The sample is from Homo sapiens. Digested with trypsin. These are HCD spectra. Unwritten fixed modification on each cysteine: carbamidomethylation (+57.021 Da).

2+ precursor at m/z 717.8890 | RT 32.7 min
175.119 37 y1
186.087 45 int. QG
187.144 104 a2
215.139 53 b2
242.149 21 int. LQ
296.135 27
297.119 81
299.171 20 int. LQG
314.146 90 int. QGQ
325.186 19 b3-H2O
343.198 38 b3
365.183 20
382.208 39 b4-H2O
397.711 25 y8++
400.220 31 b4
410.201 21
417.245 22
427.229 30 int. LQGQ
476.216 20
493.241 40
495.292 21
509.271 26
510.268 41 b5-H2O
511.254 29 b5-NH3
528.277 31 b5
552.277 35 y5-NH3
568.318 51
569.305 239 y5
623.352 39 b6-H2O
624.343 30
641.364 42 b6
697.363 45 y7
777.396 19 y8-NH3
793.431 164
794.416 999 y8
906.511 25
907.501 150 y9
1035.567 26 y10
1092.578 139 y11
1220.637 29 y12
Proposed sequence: TLQGQLPGAPPAQ(+0.98)R
How sure: 99%
PTMs: deamidation on Q13 | Precursor mass error: +0.5 ppm | Explained intensity: 82% | Observed mass: 1433.763 Da